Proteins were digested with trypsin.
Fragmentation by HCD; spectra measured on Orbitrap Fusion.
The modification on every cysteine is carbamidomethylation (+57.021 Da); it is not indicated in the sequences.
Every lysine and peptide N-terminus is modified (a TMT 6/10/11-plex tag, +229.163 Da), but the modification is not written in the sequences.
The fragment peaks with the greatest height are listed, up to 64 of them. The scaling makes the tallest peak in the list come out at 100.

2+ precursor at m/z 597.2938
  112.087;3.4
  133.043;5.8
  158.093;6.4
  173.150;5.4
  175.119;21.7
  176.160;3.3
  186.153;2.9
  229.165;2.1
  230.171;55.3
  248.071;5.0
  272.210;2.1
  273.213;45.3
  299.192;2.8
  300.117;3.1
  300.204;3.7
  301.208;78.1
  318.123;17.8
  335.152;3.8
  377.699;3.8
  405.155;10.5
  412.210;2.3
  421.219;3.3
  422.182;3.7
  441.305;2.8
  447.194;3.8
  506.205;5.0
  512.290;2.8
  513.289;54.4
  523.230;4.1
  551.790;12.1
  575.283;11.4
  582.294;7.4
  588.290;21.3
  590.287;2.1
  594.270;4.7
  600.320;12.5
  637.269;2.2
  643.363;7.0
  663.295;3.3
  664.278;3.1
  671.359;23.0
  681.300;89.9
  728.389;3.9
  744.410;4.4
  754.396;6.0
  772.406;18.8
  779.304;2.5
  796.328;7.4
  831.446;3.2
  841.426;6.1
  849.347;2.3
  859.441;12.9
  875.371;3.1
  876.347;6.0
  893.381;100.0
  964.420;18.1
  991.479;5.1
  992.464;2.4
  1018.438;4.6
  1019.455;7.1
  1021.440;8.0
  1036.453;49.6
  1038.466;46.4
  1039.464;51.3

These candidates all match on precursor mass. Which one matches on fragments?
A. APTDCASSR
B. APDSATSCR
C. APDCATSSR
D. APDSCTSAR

Answer B: APDSATSCR. Matches (b and y ions) = 6 for A, 15 for B, 8 for C and 10 for D.

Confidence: very strong
Identified fragments:
112.087  immonium R-NH3
133.043  immonium C(cam)
158.093  y1-NH3+
175.119  y1+
230.171  whole tag
248.071  internal SC
273.213  a1+
301.208  b1+
318.123  y2-NH3+
335.152  y2+
405.155  y3-NH3+
422.182  y3+
447.194  y8++
506.205  y4-NH3+
513.289  b3+
523.230  y4+
588.290  precursor-H2O++
594.270  y5+
600.320  b4+
643.363  a5+
663.295  y6-H2O+
664.278  y6-NH3+
671.359  b5+
681.300  y6+
744.410  a6+
754.396  b6-H2O+
772.406  b6+
779.304  y7-NH3+
796.328  y7+
831.446  a7+
841.426  b7-H2O+
859.441  b7+
875.371  y8-H2O+
876.347  y8-NH3+
893.381  y8+